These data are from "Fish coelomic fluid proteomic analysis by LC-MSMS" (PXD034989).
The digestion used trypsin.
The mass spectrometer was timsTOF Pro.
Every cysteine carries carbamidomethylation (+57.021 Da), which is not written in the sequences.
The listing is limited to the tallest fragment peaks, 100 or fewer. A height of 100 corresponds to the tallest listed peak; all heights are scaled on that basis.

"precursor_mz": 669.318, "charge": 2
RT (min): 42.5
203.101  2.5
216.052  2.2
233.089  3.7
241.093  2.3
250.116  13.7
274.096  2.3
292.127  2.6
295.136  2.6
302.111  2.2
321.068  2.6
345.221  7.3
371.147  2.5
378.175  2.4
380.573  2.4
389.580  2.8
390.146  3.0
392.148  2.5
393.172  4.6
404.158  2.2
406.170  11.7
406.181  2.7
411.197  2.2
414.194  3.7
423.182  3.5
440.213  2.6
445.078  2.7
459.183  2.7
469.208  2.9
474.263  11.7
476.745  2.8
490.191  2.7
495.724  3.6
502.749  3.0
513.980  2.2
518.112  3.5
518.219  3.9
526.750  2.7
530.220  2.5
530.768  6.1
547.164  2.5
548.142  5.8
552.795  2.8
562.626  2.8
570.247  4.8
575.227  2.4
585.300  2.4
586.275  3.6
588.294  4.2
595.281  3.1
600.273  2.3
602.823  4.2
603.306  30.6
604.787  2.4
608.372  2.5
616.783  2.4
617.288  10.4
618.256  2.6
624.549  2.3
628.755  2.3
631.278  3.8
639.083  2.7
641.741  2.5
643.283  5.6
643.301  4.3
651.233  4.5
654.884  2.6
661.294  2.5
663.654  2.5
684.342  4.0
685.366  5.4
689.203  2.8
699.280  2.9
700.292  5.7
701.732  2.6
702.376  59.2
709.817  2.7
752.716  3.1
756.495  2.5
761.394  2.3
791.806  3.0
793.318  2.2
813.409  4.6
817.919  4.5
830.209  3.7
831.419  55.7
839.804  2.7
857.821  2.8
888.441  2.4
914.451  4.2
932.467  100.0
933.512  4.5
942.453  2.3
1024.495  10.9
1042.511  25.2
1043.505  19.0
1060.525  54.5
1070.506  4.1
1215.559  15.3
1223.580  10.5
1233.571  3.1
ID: NYQTEVEELGR (confidence 99%)
Chemical formula: C56H88N16O22
Matched intensity: 62%
Backbone bonds with an ion: 8 of 10
Order taken from the database: L9-R11
Peak annotations: 250.116 [a2], 292.127 [int(YQ)], 345.221 [y3], 378.175 [a3], 393.172 [int(YQT)], 406.170 [b3], 474.263 [y4], 490.191 [b4-NH3], 530.768 [y9++], 585.300 [y5-H2O], 586.275 [y5-NH3], 603.306 [y5], 618.256 [b5-H2O], 702.376 [y6], 813.409 [y7-H2O], 831.419 [y7], 914.451 [y8-H2O], 932.467 [y8], 1042.511 [y9-H2O], 1043.505 [y9-NH3], 1060.525 [y9], 1223.580 [y10]